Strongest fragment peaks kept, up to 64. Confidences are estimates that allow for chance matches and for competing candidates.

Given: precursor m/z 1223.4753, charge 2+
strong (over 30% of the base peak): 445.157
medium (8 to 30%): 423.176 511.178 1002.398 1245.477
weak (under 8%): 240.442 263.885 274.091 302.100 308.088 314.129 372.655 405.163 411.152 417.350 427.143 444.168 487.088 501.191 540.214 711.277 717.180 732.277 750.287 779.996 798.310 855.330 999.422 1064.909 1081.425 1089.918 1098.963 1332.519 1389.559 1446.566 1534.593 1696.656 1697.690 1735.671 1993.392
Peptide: GGSGGSHGGGSGFGGESGGSYGGGEEASGS
How sure: 90%
Close rivals: nothing close
Modifications: none
Matched intensity: 27%
Cleavages seen: 9 of 29
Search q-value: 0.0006
From protein: Keratin, type I cytoskeletal 9 (KRT9, P35527)
Neutral mass: 2444.936 Da
Assigned peaks: {"b7": 540.214, "b10": 711.277, "y9-18": 732.277, "y9": 750.287, "b11": 798.310, "b12": 855.330, "b13": 1002.398, "b27-18^2+": 1089.918, "b16": 1245.477, "b17": 1332.519, "b19": 1446.566, "b21": 1696.656, "y20": 1735.671}

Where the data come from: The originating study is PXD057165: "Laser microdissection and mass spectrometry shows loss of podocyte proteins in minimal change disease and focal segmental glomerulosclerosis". Species of origin: Homo sapiens. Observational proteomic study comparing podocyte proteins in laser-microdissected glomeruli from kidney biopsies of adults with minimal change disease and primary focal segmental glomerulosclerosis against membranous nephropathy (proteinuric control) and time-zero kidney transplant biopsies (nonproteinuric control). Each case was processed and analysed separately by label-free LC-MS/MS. Protease for the digest: trypsin. What were the spectra measured on? Q Exactive.